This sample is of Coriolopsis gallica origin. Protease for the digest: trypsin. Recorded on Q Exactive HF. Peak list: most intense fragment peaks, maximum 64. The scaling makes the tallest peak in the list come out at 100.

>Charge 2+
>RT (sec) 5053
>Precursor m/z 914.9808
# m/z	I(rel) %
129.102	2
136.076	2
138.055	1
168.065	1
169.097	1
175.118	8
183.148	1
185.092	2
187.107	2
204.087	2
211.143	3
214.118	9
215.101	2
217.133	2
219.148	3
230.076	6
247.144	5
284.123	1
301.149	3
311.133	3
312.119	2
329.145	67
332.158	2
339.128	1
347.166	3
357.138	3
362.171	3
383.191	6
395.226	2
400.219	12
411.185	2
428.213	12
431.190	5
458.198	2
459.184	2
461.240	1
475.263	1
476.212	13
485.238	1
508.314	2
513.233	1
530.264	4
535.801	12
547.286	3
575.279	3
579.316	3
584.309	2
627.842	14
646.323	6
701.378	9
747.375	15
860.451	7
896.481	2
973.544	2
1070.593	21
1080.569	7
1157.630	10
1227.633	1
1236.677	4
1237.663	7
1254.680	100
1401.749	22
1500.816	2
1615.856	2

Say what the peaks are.
y12+ 1254.680 | b3+ 329.145 | y13+ 1401.749 | y10+ 1070.593 | y7+ 747.375 | y12++ 627.842 | internal NDVF 476.212 | a4+ 400.219 | y10++ 535.801 | b4+ 428.213 | y11+ 1157.630 | b2+ 214.118 | y13++ 701.378 | y1+ 175.118 | y12-NH3+ 1237.663 | y8+ 860.451 | y6+ 646.323 | internal ND 230.076 | internal VF 247.144 | y12-H2O+ 1236.677 | internal VF-CO 219.148 | a3+ 301.149 | y11++ 579.316 | b3-H2O+ 311.133 | internal PL 211.143 | internal DVF 362.171 | a5+ 547.286 | y3+ 347.166 | b5+ 575.279 | internal DV 215.101 | internal PSPLI 508.314 | b4-NH3+ 411.185 | internal PS 185.092 | b3-NH3+ 312.119 | y15+ 1615.856 | internal PSPL 395.226 | internal FPS 332.158 | y9+ 973.544 | internal DV-CO 187.107 | y14+ 1500.816 | internal PL-CO 183.148 | y4+ 475.263

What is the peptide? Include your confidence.
#1 VNDVFPSPLITGNKGDR | 99%

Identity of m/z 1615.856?
m/z 1615.856 is identified as y15+, representing the last 15 residues (DVFPSPLITGNKGDR), charge 1+.

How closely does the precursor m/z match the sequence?
Compared with the calculated m/z (914.9812), the error amounts to -0.5 ppm.